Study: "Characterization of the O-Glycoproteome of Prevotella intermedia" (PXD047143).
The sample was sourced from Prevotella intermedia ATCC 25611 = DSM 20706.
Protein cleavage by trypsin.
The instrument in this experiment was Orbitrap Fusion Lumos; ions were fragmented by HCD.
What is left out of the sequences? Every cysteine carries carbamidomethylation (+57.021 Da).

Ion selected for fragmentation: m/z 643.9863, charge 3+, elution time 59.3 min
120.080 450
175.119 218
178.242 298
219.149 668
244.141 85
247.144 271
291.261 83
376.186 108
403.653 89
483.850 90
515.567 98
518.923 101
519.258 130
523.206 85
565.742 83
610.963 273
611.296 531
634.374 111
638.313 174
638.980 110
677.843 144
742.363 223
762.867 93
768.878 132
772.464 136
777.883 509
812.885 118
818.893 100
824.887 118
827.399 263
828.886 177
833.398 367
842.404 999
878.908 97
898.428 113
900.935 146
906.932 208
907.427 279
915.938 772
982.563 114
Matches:
  VFEAESVMNIIQSIGVR, carrying a calcium ion in place of two protons (+37.947 Da) at an undetermined site (uncertain)
Ion assignments: 120.080 (immonium F), 175.119 (y1), 219.149 (a2), 247.144 (b2), 376.186 (b3), 518.923 (y14^3), 519.258 (y14^3 13C), 610.963 (y16^3), 611.296 (y16^3 13C), 638.313 (precursor-NH3^3), 742.363 (y13^2), 768.878 (y14-H2O^2), 772.464 (y7), 777.883 (y14^2), 833.398 (y15-H2O^2), 842.404 (y15^2), 906.932 (y16-H2O^2), 907.427 (y16-NH3^2), 915.938 (y16^2), 982.563 (y9-NH3)